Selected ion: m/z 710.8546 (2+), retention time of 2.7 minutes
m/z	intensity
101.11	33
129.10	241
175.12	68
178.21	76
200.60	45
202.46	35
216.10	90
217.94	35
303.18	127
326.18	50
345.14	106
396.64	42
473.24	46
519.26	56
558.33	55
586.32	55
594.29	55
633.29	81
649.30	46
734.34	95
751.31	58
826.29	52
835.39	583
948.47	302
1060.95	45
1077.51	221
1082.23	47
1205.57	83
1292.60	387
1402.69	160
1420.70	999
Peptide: KSQEITTNSEQR
Assignment confidence: 0.99
Alternatives: none in contention
Formula: C56H97N19O24; Monoisotopic mass: 1419.6954 Da; Intensity explained: 77%; Backbone bonds with an ion: 10 of 11; Precursor neutral mass: 1419.695 Da
Peak assignments:
y1: 175.12
y2: 303.18
y4: 519.26
y5: 633.29
y6: 734.34
y7: 835.39
y8: 948.47
y9: 1077.51
y10: 1205.57
y11: 1292.60
b4: 473.24
b5: 586.32
y10-H2O^2: 594.29
a1: 101.11
precursor: 1420.70
int(SQ): 216.10
int(SQE): 345.14

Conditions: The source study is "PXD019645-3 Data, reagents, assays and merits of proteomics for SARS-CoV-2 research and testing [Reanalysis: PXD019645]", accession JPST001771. The sample: material: cells. The digestion used trypsin. Acquisition was done on Orbitrap Fusion Lumos.